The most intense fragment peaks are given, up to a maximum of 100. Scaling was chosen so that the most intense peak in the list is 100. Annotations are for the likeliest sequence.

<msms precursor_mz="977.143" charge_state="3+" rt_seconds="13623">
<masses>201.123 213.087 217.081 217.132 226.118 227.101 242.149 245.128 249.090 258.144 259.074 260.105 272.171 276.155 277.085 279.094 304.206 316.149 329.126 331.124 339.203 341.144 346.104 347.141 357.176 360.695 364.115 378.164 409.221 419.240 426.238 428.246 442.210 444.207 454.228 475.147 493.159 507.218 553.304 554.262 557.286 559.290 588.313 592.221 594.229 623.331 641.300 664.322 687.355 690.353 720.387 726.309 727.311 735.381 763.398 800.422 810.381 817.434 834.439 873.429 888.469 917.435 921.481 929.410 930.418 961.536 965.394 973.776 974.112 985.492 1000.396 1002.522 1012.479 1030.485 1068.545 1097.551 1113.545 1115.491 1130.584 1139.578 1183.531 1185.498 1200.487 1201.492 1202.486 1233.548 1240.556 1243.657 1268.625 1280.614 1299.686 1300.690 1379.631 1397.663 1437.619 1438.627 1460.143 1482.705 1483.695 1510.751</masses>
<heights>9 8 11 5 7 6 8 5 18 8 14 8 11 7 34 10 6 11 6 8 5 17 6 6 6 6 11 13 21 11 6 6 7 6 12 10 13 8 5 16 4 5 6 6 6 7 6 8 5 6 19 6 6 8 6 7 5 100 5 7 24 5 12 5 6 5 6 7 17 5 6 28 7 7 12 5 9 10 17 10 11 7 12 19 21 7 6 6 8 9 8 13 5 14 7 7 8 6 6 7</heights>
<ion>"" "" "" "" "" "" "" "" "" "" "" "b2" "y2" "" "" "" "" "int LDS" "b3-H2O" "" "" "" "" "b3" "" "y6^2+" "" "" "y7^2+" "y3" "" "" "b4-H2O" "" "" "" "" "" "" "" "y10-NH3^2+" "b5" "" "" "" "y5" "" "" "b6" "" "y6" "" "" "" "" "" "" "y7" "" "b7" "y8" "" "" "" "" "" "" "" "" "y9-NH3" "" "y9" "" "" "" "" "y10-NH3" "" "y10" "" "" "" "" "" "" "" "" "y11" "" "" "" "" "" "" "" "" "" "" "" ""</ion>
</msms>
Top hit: MQSLVQWGLDSYDYLQNAPPGFFPR, probability 0.90
Modified residues: none | Matched intensity: 32% | Protein: MICOS complex subunit (APOO, F7I3B9) | Species: Callithrix jacchus

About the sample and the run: Species listed for the study: Callithrix jacchus and Mus musculus. Conditions of this sample: health: normal; time: adult; extract: postsynaptic density fraction. Digestion of the proteins employed trypsin. MS/MS on Q Exactive HF-X, fragmentation by HCD.